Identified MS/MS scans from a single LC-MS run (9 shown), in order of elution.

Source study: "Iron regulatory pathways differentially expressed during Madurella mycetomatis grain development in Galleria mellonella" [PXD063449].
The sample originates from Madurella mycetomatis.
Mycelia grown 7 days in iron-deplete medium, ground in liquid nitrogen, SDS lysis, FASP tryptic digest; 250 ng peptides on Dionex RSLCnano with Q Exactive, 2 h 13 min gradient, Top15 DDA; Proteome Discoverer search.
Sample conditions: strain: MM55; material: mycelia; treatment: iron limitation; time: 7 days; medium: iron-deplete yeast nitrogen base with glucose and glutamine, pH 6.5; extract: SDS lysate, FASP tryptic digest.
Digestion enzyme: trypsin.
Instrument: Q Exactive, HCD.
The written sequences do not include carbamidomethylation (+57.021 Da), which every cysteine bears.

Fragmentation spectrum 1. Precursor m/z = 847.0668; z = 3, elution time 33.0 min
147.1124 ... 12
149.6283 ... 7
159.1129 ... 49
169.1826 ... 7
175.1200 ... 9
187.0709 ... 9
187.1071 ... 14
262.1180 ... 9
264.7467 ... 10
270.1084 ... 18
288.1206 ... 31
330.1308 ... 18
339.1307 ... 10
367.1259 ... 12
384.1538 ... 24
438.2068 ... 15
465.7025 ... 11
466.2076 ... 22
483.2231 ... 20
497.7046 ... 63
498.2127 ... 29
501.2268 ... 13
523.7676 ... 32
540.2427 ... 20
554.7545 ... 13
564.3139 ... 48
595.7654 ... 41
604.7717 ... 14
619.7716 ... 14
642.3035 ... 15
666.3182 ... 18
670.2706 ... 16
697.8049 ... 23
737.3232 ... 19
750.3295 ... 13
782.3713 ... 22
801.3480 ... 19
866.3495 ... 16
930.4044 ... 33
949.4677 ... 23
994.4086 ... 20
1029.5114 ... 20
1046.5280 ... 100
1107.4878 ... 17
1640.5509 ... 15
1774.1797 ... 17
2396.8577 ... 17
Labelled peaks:
- 147.1124: y(1) +K
- 564.3139: y(5)
- 949.4677: y(9)
- 1046.5280: y(10) +P
- 523.7676: y(10)++
- 187.1071: b(2) +SV
- 866.3495: b(7)
- 994.4086: b(8) +Q
- 497.7046: b(8)++
- 1107.4878: b(9) +L
- 604.7717: b(10)++ +T
- 697.8049: b(12)++ +EG
- 1029.5114: y(10)-NH3
- 595.7654: b(10)-H2O++
- 930.4044: b(17)-NH3++
- 159.1129: a(2)
- 187.0709: internal-EG
- 262.1180: internal-FN
- 270.1084: internal-PGD
- 288.1206: internal-TEG
- 384.1538: internal-PGDN
- 483.2231: internal-PGDNV
- 540.2427: internal-PGDNVG
Assignment: SVEM(ox)HHEQLTEGVPGDNVGFNVK
ID confidence: probable, 90%
Calculated mass: 2538.1809 Da; Intensity explained: 65%

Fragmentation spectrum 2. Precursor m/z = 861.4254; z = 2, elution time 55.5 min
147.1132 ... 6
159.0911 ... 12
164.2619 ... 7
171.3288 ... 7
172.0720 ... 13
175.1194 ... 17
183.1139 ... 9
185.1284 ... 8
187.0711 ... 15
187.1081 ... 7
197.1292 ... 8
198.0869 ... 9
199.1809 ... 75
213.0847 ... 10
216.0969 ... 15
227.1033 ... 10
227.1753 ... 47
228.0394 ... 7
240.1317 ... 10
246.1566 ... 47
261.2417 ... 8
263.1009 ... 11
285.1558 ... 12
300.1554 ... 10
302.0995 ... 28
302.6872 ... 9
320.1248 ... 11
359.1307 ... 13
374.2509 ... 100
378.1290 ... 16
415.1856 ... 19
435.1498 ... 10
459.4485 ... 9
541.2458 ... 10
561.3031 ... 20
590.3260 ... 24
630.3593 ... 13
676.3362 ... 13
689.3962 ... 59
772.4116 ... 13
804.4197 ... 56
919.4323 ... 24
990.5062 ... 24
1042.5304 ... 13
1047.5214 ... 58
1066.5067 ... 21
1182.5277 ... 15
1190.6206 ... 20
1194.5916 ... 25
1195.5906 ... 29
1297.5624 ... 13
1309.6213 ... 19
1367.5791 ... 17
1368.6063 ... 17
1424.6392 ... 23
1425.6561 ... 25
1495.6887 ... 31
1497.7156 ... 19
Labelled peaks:
- 147.1132: y(1) +K
- 374.2509: y(3) +AR
- 590.3260: y(5) +TD
- 689.3962: y(6) +V
- 804.4197: y(7) +D
- 990.5062: y(8) +W
- 1047.5214: y(9) +G
- 1194.5916: y(10) +F
- 1309.6213: y(11) +D
- 1424.6392: y(12) +D
- 1495.6887: y(13) +A
- 227.1753: b(2) +IL
- 199.1809: a(2)
- 185.1284: internal-LA
- 187.0711: internal-AD
- 263.1009: internal-DF
- 300.1554: internal-LAD
- 302.0995: internal-ADD
- 320.1248: internal-DFG
- 378.1290: internal-DDF
- 415.1856: internal-LADD
- 435.1498: internal-DDFG
- 159.0911: Imm-W
- 1195.5906: y(10) isotope
Assignment: ILADDFGWDVTDARK
ID confidence: secure, 99%
Calculated mass: 1720.8420 Da; Intensity explained: 60%

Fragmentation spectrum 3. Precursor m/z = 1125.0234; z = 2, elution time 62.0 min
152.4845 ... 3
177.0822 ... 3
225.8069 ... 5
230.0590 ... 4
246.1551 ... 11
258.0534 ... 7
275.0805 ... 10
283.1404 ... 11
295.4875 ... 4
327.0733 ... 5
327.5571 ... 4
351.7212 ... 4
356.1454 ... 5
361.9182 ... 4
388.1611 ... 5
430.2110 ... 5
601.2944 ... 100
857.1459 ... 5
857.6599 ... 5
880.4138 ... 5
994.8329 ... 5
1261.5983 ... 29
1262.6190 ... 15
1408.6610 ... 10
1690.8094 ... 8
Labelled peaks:
- 246.1551: y(2) +AR
- 601.2944: y(5) +PEE
- 1261.5983: y(11)
- 1408.6610: y(12) +F
- 1690.8094: y(15) +PAN
- 275.0805: b(2) +CN
- 388.1611: b(3) +L
- 258.0534: b(2)-NH3
- 283.1404: internal-NPA
- 356.1454: internal-PEE
Assignment: CNLGNPANFPYATIDPEEAR
ID confidence: probable, 90%
Calculated mass: 2248.0219 Da; Intensity explained: 72%

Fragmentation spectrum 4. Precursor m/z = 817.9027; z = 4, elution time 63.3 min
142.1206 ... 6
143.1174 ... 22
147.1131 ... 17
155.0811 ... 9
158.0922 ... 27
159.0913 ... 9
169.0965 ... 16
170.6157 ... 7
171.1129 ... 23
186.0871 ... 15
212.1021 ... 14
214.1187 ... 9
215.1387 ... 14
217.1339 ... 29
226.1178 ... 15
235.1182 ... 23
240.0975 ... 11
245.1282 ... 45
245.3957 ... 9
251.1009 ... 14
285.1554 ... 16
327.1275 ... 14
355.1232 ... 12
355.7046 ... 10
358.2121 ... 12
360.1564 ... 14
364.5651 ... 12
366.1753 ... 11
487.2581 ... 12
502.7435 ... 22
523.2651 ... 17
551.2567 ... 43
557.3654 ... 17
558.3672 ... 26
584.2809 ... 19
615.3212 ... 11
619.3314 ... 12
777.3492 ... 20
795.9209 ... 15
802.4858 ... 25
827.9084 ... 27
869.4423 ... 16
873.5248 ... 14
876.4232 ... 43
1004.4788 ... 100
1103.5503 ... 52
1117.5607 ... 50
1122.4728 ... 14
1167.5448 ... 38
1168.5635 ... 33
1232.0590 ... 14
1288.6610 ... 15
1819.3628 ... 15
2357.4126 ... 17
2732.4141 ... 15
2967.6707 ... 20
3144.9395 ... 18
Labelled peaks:
- 147.1131: y(1) +K
- 1167.5448: y(9)
- 584.2809: y(9)++
- 186.0871: b(2) +NA
- 285.1554: b(3) +V
- 551.2567: b(5) +EH
- 777.3492: b(7) +PE
- 876.4232: b(8) +V
- 1004.4788: b(9) +Q
- 502.7435: b(9)++
- 1117.5607: b(10) +I
- 869.4423: y(7)-CH4SO
- 1103.5503: y(9)-CH4SO
- 158.0922: a(2)
- 523.2651: a(5)
- 327.1275: internal-NDP
- 358.2121: internal-PFI
- 360.1564: internal-DPF
- 366.1753: internal-VEH
- 487.2581: internal-PFIE
Assignment: NAVEHPEVQIVAVNDPFIEPHYAEYM(ox)LK
ID confidence: probable, 90%
Calculated mass: 3267.5911 Da; Intensity explained: 48%

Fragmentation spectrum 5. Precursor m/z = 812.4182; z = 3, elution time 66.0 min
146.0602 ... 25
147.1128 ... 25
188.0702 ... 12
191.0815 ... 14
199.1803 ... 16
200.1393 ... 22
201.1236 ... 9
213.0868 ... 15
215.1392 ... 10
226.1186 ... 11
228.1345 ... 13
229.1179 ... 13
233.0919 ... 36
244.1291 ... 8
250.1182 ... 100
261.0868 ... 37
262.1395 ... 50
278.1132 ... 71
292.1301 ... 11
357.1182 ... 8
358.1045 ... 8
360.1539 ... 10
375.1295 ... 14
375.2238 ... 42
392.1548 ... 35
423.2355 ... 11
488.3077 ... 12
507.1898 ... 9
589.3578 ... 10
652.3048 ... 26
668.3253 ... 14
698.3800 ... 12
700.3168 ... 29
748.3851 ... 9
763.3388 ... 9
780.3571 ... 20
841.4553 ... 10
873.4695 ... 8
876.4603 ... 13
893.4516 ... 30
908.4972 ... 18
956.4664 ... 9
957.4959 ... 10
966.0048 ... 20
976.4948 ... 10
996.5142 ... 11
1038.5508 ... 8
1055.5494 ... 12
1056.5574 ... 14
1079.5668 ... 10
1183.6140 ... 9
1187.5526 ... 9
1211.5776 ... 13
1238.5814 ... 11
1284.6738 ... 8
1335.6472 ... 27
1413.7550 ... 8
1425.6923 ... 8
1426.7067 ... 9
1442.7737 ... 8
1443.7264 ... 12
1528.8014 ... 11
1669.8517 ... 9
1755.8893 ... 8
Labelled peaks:
- 147.1128: y(1) +K
- 262.1395: y(2) +D
- 375.2238: y(3) +L
- 488.3077: y(4) +I
- 589.3578: y(5) +T
- 876.4603: y(8) +GTE
- 908.4972: y(17)++
- 966.0048: y(18)++ +D
- 1079.5668: y(20)++ +NI
- 278.1132: b(2) +NY
- 392.1548: b(3) +N
- 244.1291: y(2)-H2O
- 1413.7550: y(13)-NH3
- 957.4959: y(18)-NH3++
- 261.0868: b(2)-NH3
- 375.1295: b(3)-NH3
- 250.1182: a(2)
- 200.1393: internal-NI-CO
- 201.1236: internal-SI
- 215.1392: internal-TI
- 228.1345: internal-NI
- 229.1179: internal-ID
Assignment: NYNIDANSIGRLEVGTETILDK
ID confidence: probable, 90%
Calculated mass: 2434.2340 Da; Intensity explained: 50%
Likely also present: IIPDFM(ox)LQGGDFTR [z=2] - y(3) 423.2355, y(6) 652.3048, y(7) 780.3571, y(8) 893.4516, y(10) 1187.5526

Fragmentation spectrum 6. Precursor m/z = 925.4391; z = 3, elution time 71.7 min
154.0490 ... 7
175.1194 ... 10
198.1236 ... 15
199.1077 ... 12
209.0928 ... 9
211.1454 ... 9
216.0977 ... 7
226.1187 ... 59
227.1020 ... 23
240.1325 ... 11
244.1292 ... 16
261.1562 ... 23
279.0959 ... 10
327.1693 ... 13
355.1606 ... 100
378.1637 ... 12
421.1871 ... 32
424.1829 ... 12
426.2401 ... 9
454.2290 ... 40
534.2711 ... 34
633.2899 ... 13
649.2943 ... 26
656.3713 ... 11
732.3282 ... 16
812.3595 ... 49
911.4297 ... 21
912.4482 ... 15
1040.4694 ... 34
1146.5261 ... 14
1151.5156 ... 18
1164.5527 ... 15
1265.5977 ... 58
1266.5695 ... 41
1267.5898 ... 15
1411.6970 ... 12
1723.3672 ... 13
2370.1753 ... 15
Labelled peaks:
- 261.1562: y(2) +NK
- 421.1871: y(3) +C
- 534.2711: y(4) +L
- 649.2943: y(5) +D
- 812.3595: y(6) +Y
- 911.4297: y(7) +V
- 1040.4694: y(8) +E
- 1265.5977: y(10) +PQ
- 633.2899: y(10)++
- 1164.5527: b(10)
- 244.1292: y(2)-NH3
- 1151.5156: y(9)-NH3
- 240.1325: b(2)-H2O
- 1146.5261: b(10)-H2O
- 198.1236: internal-PQ-CO
- 199.1077: internal-PE-CO
- 209.0928: internal-PE-H2O
- 216.0977: internal-QS
- 226.1187: internal-PQ
- 227.1020: internal-PE
- 279.0959: internal-YD
- 355.1606: internal-PEQ
- 378.1637: internal-VYD
- 454.2290: internal-VPQE
Assignment: EKFGFNPEQSFVVPQEVYDLCNK
ID confidence: probable, 90%
Calculated mass: 2773.3058 Da; Intensity explained: 77%

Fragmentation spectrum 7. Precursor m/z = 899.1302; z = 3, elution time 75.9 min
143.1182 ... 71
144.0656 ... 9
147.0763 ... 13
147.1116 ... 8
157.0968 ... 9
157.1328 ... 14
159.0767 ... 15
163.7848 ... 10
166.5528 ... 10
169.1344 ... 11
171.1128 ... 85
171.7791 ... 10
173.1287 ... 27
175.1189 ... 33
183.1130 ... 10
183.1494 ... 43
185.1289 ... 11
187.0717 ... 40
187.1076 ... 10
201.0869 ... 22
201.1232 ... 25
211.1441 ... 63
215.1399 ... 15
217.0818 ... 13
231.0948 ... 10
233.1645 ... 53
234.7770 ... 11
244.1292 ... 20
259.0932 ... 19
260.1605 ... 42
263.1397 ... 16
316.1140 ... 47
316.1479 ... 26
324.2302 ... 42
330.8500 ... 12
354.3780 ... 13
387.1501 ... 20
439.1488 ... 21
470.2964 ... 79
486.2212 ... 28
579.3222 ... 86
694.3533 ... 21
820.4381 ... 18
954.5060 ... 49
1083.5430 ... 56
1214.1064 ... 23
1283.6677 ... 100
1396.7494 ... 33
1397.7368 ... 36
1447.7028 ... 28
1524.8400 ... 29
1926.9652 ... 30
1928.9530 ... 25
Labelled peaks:
- 175.1189: y(1) +R
- 579.3222: y(4) +KFE
- 694.3533: y(5) +D
- 954.5060: y(7) +FL
- 1083.5430: y(8) +E
- 1283.6677: y(10) +SL
- 1396.7494: y(11) +L
- 1524.8400: y(12) +K
- 820.4381: y(13)++ +D
- 1926.9652: y(16) +SAE
- 171.1128: b(2) +AV
- 143.1182: a(2)
- 316.1140: internal-GEE
- 387.1501: internal-GEEA
Assignment: AVVGEEALSAEDKLSLEFLDKFER
ID confidence: probable, 90%
Calculated mass: 2694.3752 Da; Intensity explained: 43%

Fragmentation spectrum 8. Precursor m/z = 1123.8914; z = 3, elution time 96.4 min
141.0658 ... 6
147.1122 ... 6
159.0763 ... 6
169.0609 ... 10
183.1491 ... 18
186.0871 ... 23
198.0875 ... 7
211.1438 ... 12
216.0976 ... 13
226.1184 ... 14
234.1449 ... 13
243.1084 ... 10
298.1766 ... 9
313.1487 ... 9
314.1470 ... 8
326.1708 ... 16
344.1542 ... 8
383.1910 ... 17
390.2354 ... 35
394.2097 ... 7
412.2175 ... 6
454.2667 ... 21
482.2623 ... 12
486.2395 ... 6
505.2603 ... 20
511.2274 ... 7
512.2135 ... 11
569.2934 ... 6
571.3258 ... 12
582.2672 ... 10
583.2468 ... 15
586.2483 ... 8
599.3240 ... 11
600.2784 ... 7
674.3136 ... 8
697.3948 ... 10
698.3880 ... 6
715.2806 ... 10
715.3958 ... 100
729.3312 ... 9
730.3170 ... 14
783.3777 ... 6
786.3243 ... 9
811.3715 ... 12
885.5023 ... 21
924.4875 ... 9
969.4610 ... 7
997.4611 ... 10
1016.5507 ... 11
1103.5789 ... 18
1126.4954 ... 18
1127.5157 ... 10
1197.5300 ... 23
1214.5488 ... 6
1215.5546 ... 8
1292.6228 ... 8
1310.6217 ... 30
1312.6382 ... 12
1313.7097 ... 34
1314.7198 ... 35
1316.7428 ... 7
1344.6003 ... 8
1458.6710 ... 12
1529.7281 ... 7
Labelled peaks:
- 147.1122: y(1) +K
- 234.1449: y(2) +S
- 390.2354: y(4) +GV
- 505.2603: y(5) +D
- 715.3958: y(7) +PL
- 885.5023: y(9) +GL
- 1016.5507: y(10) +M
- 1103.5789: y(11) +S
- 1313.7097: y(13) +PL
- 186.0871: b(2) +AN
- 344.1542: b(4) +TG
- 600.2784: b(7) +GQA
- 697.3948: y(7)-H2O
- 169.0609: b(2)-NH3
- 511.2274: b(6)-H2O
- 512.2135: b(6)-NH3
- 582.2672: b(7)-H2O
- 583.2468: b(7)-NH3
- 729.3312: b(8)-H2O
- 730.3170: b(8)-NH3
- 141.0658: internal-TG-H2O
- 159.0763: internal-TG
- 183.1491: internal-LP-CO
- 198.0875: internal-NT-H2O
- 211.1438: internal-LP
- 216.0976: internal-NT
- 226.1184: internal-PQ
- 243.1084: internal-GGQ
- 298.1766: internal-PLS
- 313.1487: internal-PQS
- 314.1470: internal-GGQA
- 326.1708: internal-PLD
- 383.1910: internal-PLDG
- 412.2175: internal-PQSV
- 482.2623: internal-PLDGV
- 486.2395: internal-PLSMG
- 569.2934: internal-PLDGVS
- 599.3240: internal-PLSMGL
- 674.3136: internal-PQSVFD
- 1314.7198: y(13) isotope
Assignment: ANTGGQAFPQSVFDHWEALPLSMGLPLDGVSK
ID confidence: probable, 90%
Calculated mass: 3368.6500 Da; Intensity explained: 70%

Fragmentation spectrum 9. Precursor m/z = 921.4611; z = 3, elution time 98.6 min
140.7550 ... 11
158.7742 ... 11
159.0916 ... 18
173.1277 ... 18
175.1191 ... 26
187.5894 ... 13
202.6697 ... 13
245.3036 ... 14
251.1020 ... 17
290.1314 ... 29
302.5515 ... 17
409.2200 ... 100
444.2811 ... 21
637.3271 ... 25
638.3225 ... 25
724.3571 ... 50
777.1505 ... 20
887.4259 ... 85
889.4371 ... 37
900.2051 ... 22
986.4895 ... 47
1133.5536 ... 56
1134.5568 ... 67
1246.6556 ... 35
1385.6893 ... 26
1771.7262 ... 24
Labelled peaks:
- 175.1191: y(1) +R
- 409.2200: y(3) +YA
- 637.3271: y(5) +LD
- 724.3571: y(6) +S
- 887.4259: y(7) +Y
- 986.4895: y(8) +V
- 1133.5536: y(9) +F
- 1246.6556: y(10) +L
- 290.1314: a(2)
- 251.1020: internal-YS
- 159.0916: Imm-W
- 1134.5568: y(9) isotope
Assignment: WMAGNLASGGAAGATSLLFVYSLDYAR
ID confidence: probable, 90%
Calculated mass: 2761.3534 Da; Intensity explained: 67%